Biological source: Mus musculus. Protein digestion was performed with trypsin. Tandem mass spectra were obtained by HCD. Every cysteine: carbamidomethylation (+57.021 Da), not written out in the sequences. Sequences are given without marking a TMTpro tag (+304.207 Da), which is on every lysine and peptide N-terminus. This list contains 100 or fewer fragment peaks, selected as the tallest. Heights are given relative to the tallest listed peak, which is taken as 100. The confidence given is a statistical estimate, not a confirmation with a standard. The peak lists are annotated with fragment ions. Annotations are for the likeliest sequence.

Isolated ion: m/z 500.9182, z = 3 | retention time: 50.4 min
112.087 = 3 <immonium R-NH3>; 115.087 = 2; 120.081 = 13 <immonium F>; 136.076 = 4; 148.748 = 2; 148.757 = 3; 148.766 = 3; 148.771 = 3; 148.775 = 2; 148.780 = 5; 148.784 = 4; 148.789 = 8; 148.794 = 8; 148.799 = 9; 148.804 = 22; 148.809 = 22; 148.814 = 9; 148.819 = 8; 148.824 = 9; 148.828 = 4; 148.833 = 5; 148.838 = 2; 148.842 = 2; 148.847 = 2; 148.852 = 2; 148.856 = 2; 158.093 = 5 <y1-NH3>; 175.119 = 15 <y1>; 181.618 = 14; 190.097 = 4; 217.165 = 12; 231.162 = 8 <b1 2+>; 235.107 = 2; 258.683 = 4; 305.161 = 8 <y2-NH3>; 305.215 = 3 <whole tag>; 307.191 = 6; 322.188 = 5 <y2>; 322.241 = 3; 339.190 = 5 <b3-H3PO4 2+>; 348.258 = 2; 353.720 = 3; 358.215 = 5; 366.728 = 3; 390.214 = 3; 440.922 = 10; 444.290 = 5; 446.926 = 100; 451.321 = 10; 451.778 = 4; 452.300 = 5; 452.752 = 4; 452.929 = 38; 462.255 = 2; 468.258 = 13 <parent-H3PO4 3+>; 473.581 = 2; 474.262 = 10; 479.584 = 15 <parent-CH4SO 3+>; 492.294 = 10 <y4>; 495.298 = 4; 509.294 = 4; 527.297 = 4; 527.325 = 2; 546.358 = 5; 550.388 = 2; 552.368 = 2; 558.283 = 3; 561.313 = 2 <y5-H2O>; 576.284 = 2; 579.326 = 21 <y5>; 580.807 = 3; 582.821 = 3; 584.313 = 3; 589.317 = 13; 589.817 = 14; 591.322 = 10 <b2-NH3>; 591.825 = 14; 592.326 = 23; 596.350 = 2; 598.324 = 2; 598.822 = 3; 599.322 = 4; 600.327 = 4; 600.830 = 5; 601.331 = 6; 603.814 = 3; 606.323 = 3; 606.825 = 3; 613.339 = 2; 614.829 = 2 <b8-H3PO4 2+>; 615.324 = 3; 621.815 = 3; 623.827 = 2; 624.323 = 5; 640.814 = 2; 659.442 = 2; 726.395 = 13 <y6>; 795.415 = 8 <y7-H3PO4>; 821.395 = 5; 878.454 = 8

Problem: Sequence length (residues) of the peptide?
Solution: The peptide is 9 residues long.

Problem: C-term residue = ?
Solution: Arginine (R).

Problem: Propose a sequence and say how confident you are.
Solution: RM[Oxidation]S[Phospho]FSGIFR
Certainty: 99%
Lower-ranked matches: none close

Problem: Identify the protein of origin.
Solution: 5'-AMP-activated protein kinase subunit gamma-2 (Prkag2, Q91WG5), residues 120 to 128.